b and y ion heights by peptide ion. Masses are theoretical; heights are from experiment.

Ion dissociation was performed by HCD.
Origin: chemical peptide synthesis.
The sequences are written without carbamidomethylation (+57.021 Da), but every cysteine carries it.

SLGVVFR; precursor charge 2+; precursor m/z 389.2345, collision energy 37
175.119, 433 (y1)
201.123, 194 (b2)
258.145, 101 (b3)
322.187, 115 (y2)
421.256, 225 (y3)
520.324, 86 (y4)
577.346, 999 (y5)
690.430, 13 (y6)

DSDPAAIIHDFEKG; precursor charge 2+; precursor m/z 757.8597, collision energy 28
203.066, 44 (b2)
204.134, 120 (y2)
318.093, 72 (b3)
333.177, 31 (y3)
415.146, 69 (b4)
423.211, 3 (y7 2+)
479.753, 4 (y8 2+)
480.245, 61 (y4)
486.183, 69 (b5)
515.272, 34 (y9 2+)
550.790, 24 (y10 2+)
557.220, 183 (b6)
595.272, 83 (y5)
599.317, 999 (y11 2+)
656.830, 120 (y12 2+)
670.304, 144 (b7)
700.346, 68 (y13 2+)
720.344, 11 (b13 2+)
732.331, 204 (y6)
783.388, 40 (b8)
845.415, 237 (y7)
920.447, 26 (b9)
958.499, 162 (y8)
1029.536, 136 (y9)
1035.474, 28 (b10)
1100.573, 74 (y10)
1182.543, 21 (b11)
1197.626, 152 (y11)
1311.585, 72 (b12)

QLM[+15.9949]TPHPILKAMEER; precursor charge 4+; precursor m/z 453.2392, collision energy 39
175.119, 637 (y1)
217.106, 15 (y3 2+)
242.150, 58 (b2)
304.162, 575 (y2)
362.871, 26 (y9 3+)
382.192, 136 (y6 2+)
408.557, 30 (y10 3+)
433.204, 431 (y3)
438.734, 106 (y7 2+)
440.908, 21 (y11 3+)
495.276, 56 (y8 2+)
543.802, 317 (y9 2+)
564.245, 540 (y4)
612.332, 78 (y10 2+)
635.282, 999 (y5)
763.377, 468 (y6)
876.461, 465 (y7)
989.545, 90 (y8)
1086.598, 250 (y9)

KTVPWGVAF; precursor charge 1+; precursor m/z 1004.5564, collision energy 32
237.123, 48 (y2)
329.218, 63 (b3)
393.213, 15 (y4)
426.271, 23 (b4)
579.293, 50 (y5)
612.350, 66 (b5)
669.372, 91 (b6)
676.345, 999 (y6)
768.440, 195 (b7)
775.414, 111 (y7)
839.477, 115 (b8)

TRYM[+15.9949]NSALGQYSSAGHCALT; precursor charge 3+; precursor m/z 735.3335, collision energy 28
120.066, 608 (y1)
233.150, 211 (y2)
385.169, 224 (b6 2+)
420.687, 240 (b7 2+)
477.229, 384 (b8 2+)
505.740, 224 (b9 2+)
568.255, 128 (b4)
569.769, 146 (b10 2+)
601.276, 90 (y5)
626.275, 82 (y12 2+)
651.301, 365 (b11 2+)
658.298, 209 (y6)
682.298, 94 (b5)
682.817, 117 (y13 2+)
694.817, 83 (b12 2+)
718.335, 482 (y14 2+)
729.335, 264 (y7)
769.330, 155 (b6)
816.367, 223 (y8)
840.367, 999 (b7)
870.892, 190 (b16 2+)
903.399, 465 (y9)
950.907, 400 (b17 2+)
953.451, 662 (b8)
986.425, 458 (b18 2+)
1010.472, 407 (b9)
1042.968, 105 (b19 2+)
1066.462, 304 (y10)
1138.531, 447 (b10)
1251.542, 96 (y12)
1546.695, 67 (b14)

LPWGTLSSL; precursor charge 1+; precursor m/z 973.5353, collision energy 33
211.144, 745 (b2)
219.134, 97 (y2)
306.166, 186 (y3)
397.223, 426 (b3)
454.245, 555 (b4)
555.293, 999 (b5)
577.319, 87 (y6)
668.377, 260 (b6)
755.409, 150 (b7)
763.398, 109 (y7)
842.441, 248 (b8)
860.451, 794 (y8)